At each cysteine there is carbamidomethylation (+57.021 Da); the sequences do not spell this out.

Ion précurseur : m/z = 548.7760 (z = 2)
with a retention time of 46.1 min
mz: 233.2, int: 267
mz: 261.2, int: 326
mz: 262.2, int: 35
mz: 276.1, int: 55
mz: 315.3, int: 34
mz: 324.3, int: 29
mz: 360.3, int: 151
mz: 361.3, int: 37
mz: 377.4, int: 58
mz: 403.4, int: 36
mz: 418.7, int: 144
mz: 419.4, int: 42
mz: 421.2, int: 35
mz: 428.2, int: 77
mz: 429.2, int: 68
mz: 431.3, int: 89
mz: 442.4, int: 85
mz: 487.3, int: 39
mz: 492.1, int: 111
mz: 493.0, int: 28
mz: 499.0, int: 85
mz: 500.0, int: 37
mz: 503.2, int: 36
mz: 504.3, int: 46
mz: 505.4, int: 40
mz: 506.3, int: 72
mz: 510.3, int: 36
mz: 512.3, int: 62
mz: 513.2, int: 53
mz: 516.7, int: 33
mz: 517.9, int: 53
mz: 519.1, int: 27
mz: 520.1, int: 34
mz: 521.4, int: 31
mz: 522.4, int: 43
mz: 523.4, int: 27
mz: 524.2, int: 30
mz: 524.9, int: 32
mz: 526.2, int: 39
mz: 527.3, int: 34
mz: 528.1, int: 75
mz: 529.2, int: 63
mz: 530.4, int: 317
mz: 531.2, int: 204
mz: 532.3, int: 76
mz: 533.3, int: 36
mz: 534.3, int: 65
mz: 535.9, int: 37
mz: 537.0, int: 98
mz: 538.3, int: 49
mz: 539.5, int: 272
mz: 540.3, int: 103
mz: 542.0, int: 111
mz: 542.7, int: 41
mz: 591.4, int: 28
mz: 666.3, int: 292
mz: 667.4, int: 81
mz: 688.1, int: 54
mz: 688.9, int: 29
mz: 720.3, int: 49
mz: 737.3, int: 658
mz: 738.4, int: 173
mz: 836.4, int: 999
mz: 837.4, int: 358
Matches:
1) LFVACETTR | 0.99
Modifications: only the fixed ones
Elemental formula: C47H77N13O15S
Theoretical neutral mass: 1095.5383 Da
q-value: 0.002
Protein: 6.6 kDa lipoprotein (Q57472)
Position in protein: 14-22
Organism: Borreliella burgdorferi
Precursor neutral mass: 1095.537 Da
Residues whose order the peaks leave open: T8-R9
What each peak is:
- 233.2: a2
- 261.2: b2
- 276.1: y2
- 360.3: b3
- 361.3: b3 M+1
- 377.4: y3
- 418.7: y7^2+
- 431.3: b4
- 492.1: y8^2+
- 506.3: y4
- 591.4: b5
- 666.3: y5
- 667.4: y5 M+1
- 737.3: y6
- 738.4: y6 M+1
- 836.4: y7
- 837.4: y7 M+1

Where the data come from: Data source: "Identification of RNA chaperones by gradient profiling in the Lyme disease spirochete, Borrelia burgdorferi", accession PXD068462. Sample species: Borreliella burgdorferi. The proteins were cleaved with trypsin. Precursors were fragmented using CID; instrument: LTQ Orbitrap Velos. MS2 resolution: low (0.5 m/z tolerance).